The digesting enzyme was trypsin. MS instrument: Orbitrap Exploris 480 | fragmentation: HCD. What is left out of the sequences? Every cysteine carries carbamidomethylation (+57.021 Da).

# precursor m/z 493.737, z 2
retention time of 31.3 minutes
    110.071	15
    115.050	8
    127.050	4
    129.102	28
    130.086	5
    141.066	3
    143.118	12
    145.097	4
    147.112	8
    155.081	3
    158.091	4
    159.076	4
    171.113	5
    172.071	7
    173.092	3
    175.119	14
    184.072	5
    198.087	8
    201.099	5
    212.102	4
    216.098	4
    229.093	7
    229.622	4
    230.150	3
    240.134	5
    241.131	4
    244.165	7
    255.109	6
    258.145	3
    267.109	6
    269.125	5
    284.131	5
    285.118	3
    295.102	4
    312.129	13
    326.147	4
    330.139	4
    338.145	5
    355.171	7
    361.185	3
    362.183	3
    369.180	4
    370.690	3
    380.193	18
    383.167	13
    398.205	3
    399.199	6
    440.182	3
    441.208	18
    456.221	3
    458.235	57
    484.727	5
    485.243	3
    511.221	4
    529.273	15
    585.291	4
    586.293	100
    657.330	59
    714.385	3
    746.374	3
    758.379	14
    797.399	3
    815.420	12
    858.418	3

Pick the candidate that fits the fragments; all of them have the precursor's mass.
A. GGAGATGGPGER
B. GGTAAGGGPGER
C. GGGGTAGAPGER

Answer: C
Matched ions (b and y): 4 for A, 5 for B and 11 for C.

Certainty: 99%
Peaks accounted for:
586.293  y(6)
657.330  y(7)
458.235  y(4)
441.208  y(4)-NH3
529.273  y(5)
175.119  y(1)
758.379  y(8)
312.129  b(5)-H2O
383.167  b(6)-H2O
198.087  int. GGT-H2O
115.050  b(2)
229.093  b(4)
172.071  b(3)
399.199  y(9)-H2O 2+
201.099  a(4)
484.727  parent-H2O 2+
330.139  b(5)
216.098  int. GGT
511.221  b(8)-H2O
159.076  int. GT
145.097  int. TA-CO
158.091  y(1)-NH3
155.081  int. PG
370.690  y(8)-H2O 2+
141.066  int. GT-H2O
173.092  int. TA
456.221  y(11)-H2O 2+
361.185  y(3)